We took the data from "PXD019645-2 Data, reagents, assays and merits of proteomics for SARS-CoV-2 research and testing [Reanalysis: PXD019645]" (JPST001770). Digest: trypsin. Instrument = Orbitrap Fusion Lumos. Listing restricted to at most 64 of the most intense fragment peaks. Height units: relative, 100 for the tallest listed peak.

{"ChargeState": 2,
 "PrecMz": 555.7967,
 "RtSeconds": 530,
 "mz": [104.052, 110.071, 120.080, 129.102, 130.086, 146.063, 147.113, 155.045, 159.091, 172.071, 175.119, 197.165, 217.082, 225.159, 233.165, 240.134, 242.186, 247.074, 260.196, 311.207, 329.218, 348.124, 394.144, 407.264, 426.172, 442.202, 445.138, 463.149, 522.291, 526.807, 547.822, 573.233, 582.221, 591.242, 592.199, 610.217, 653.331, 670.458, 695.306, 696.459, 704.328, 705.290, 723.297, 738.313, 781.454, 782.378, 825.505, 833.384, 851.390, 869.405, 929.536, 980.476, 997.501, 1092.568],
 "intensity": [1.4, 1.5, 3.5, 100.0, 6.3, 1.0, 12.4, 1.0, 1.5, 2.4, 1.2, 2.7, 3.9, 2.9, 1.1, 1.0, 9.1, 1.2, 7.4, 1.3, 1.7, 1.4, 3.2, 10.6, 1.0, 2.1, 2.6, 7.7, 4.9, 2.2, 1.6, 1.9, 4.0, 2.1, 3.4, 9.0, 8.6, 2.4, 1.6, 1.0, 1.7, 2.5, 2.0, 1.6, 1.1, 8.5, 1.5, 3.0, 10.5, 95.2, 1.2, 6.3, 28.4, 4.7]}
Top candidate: LKSEMDFLK
Posterior probability: 99%
Modifications: none; Theoretical neutral mass: 1109.5791 Da; Neutral mass: 1109.579 Da
Ion assignments: 147.113 y1; 260.196 y2; 407.264 y3; 522.291 y4; 653.331 y5; 782.378 y6; 869.405 y7; 997.501 y8; 242.186 b2; 329.218 b3; 704.328 b6; 851.390 b7; 129.102 y1-H2O; 130.086 y1-NH3; 980.476 y8-NH3; 225.159 b2-NH3; 311.207 b3-H2O; 833.384 b7-H2O; 217.082 internal SE; 247.074 internal MD; 348.124 internal SEM; 394.144 internal MDF; 463.149 internal SEMD; 104.052 immonium M; 120.080 immonium F